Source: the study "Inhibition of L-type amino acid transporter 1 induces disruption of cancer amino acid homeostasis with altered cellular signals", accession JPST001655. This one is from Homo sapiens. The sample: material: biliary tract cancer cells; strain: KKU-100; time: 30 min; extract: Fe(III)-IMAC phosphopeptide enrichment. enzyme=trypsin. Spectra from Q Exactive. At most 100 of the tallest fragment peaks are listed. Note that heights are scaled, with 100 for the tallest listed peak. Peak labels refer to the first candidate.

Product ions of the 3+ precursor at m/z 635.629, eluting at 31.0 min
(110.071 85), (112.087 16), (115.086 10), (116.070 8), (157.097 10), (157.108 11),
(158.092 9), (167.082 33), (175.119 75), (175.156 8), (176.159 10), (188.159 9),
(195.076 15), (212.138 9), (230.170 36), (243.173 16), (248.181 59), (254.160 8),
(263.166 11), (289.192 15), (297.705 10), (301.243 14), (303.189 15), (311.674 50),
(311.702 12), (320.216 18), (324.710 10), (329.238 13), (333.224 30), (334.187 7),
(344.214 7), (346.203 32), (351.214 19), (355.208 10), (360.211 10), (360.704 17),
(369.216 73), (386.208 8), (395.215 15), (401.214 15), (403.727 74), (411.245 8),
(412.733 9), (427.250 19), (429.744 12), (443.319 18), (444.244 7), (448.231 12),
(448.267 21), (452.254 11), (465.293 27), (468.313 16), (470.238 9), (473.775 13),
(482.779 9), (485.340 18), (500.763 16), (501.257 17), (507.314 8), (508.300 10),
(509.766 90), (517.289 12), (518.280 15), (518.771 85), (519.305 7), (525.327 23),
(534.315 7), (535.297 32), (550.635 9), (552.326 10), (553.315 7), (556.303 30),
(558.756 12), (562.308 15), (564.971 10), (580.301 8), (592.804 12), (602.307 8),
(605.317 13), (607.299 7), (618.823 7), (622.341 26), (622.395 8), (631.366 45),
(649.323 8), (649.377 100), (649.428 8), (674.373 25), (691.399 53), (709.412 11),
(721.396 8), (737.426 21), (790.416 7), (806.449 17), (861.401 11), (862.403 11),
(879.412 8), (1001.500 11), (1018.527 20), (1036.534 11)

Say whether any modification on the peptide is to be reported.
Yes. The peptide carries the following: a TMT 6/10/11-plex tag on the N-terminus, phosphorylation on S5 and phosphorylation on S9.

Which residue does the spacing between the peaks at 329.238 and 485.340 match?
The spacing of 156.102 matches arginine (R), whose residue mass is 156.101.

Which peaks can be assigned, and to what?
110.07 = immonium H; 112.09 = immonium R-NH3; 157.11 = y1-H2O; 158.09 = y1-NH3; 175.12 = y1; 230.17 = intact tag; 243.17 = b2++; 263.17 = y4++; 301.24 = a1; 303.19 = b3-NH3++; 311.70 = b3++; 329.24 = b1; 346.20 = y6-H3PO4++; 351.21 = internal PPR; 360.21 = b4-H2O++; 360.70 = b4-NH3++; 369.22 = b4++; 403.73 = b5-H3PO4++; 411.25 = y3-NH3; 452.25 = b6-H3PO4++; 468.31 = b2-NH3; 485.34 = b2; 507.31 = y4-H2O; 508.30 = y4-NH3; 509.77 = b7-H3PO4++; 525.33 = y4; 558.76 = b7++; 622.40 = b3; 691.40 = y6-H3PO4; 737.43 = b4; 806.45 = b5-H3PO4; 1018.53 = b7-H3PO4

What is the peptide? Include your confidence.
(+229.16)-VRHDS(+79.97)PDPS(+79.97)PPRR (0.99)